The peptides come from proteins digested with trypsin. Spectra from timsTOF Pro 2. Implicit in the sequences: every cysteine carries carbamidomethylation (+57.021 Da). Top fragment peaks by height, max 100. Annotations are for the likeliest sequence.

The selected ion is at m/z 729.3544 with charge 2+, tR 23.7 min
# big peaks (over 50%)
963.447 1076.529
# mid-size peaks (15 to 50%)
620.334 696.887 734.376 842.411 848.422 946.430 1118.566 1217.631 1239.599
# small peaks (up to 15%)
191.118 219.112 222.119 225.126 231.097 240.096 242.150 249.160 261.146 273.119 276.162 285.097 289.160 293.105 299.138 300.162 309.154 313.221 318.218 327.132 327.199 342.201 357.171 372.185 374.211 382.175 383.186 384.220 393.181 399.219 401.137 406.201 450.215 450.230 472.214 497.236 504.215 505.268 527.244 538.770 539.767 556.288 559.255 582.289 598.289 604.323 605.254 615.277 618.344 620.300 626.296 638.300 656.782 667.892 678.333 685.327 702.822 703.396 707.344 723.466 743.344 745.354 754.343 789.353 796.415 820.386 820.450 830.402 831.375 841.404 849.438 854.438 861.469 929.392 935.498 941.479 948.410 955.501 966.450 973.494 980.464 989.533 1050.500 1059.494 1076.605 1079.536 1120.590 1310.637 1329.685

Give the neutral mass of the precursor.
1456.694 Da, which is the difference m/z − 1.00728 multiplied by 2.

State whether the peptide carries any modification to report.
Yes. Modification list: deamidation on N5.

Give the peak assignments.
963.447  y9
1076.529  y10
848.422  y8
620.334  y6
1239.599  y11
734.376  y7
450.230  y4
382.175  b3
1310.637  y12
1059.494  y10-NH3
830.402  y8-H2O
219.112  b2
620.300  y11²⁺
538.770  y10²⁺
372.185  internal NGIS
191.118  a2

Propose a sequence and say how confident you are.
FAYLN[Deamidated]NNGISSTR - fairly confident, 95%

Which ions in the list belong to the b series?
b2 and b3.

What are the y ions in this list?
y4, y6, y7, y8, y9, y10, y11 and y12.

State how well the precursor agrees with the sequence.
The theoretical m/z is 729.3546, which gives an error of -0.3 ppm.